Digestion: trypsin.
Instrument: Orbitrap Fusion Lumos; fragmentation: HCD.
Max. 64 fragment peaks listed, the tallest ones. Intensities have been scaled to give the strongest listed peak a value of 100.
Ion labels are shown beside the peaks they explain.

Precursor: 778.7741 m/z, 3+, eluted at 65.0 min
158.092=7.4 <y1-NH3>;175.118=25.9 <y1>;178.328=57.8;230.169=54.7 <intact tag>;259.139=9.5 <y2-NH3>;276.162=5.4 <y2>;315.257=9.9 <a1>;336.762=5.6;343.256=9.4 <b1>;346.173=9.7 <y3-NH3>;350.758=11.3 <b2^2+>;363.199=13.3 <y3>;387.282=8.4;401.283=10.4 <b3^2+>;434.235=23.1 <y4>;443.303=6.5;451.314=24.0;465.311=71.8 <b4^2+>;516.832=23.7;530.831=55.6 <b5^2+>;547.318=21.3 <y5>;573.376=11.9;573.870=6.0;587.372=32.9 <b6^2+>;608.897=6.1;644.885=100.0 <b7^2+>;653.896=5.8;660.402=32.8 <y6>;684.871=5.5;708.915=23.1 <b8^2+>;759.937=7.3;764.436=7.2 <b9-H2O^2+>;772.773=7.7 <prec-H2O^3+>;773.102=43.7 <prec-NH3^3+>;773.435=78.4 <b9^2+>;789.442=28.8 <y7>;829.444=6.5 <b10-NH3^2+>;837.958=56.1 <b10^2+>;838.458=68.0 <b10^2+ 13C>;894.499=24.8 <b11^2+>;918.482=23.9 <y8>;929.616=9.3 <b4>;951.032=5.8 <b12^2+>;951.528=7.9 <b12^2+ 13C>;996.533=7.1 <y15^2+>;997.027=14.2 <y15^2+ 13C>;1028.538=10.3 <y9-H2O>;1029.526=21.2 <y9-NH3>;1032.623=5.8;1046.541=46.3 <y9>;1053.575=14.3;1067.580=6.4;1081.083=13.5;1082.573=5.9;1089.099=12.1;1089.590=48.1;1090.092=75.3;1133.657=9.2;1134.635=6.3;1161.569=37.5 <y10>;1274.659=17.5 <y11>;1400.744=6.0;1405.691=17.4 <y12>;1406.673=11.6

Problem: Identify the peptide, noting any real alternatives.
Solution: [TMT6plex]-LK[TMT6plex]TQMLDQEELLASTR
Assignment confidence: very high

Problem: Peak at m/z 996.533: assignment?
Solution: Peak at m/z 996.533, assigned y15^2+: the last 15 residues (KTQMLDQEELLASTR), charge 2+.

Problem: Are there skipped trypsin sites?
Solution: Yes; the enzyme missed 1, after K2.

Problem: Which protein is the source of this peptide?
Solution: Kinesin-1 heavy chain (KIF5B, P33176), residues 449 to 464.

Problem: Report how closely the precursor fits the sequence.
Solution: Theory gives m/z 778.7750; the error is then -1.1 ppm.